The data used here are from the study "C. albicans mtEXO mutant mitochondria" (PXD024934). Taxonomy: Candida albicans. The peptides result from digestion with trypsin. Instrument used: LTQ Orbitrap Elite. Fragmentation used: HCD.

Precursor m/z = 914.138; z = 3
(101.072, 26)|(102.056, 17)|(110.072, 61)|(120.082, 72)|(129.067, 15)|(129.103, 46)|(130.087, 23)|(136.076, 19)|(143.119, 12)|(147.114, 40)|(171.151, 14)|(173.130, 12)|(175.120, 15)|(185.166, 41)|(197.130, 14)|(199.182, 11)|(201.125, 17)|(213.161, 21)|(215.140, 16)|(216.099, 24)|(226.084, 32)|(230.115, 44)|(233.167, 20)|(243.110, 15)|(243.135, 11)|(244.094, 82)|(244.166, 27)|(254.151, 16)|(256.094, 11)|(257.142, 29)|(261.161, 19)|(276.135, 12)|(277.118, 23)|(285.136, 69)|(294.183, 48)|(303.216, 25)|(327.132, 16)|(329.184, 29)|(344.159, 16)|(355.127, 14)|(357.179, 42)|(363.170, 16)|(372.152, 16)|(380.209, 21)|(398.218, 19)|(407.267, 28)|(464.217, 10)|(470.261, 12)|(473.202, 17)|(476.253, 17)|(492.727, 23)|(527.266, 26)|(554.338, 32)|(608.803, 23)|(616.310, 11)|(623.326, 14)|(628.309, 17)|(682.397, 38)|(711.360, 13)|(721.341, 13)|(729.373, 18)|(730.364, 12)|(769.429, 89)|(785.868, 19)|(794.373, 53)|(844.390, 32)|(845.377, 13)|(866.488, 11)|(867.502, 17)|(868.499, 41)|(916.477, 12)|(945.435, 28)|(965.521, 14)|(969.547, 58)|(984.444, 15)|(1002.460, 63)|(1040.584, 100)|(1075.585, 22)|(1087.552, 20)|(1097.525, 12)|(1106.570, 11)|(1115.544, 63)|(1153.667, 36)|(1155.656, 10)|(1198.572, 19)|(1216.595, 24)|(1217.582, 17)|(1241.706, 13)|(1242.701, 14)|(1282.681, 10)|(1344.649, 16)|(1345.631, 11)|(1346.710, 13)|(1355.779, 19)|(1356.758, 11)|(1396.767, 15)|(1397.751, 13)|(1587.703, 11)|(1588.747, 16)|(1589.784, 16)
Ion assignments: 147.114 y_1 +K | 294.183 y_2 +F | 407.267 y_3 +L | 554.338 y_4 +F | 682.397 y_6 +GA | 769.429 y_7 +S | 868.499 y_8 +V | 969.547 y_9 +T | 1040.584 y_10 +A | 1153.667 y_11 +I | 1396.767 y_13 +NE | 285.136 b_2 +HF | 398.218 b_3 +L | 527.266 b_4 +E | 628.309 b_5 +T | 844.390 b_7 +TD | 945.435 b_8 +T | 1002.460 b_9 +G | 1115.544 b_10 +L | 1216.595 b_11 +T | 608.803 b_11++ | 1344.649 b_12 +Q | 794.373 b_14++ +NE | 129.103 y_1-H2O | 130.087 y_1-NH3 | 380.209 b_3-H2O | 464.217 b_8-H2O++ | 984.444 b_9-H2O | 492.727 b_9-H2O++ | 1097.525 b_10-H2O | 1198.572 b_11-H2O | 721.341 b_13-NH3++ | 257.142 a_2 | 1087.552 a_10 | 129.067 internal-GA | 173.130 internal-TV-CO | 197.130 internal-LT-H2O | 201.125 internal-TV | 215.140 internal-LT | 216.099 internal-SGA | 226.084 internal-NE-H2O | 230.115 internal-TQ | 233.167 internal-FL-CO | 243.110 internal-QN | 243.135 internal-LE | 244.094 internal-NE | 261.161 internal-FL | 276.135 internal-GAF | 344.159 internal-TQN | 357.179 internal-NEI | 363.170 internal-SGAF | 372.152 internal-QNE | 473.202 internal-TQNE | 101.072 Imm-Q | 102.056 Imm-E | 110.072 Imm-H | 120.082 Imm-F
Peptide: HFLETTDTGLTQNEIATVSGAFLFK, very strong
Elemental formula: C124H190N30O40; Bonds covered: 20 of 24; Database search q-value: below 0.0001; Protein's organism: Candida albicans; Order not fixed by the main ion series: H1-F2, T6-D7, N13-E14, G20-A21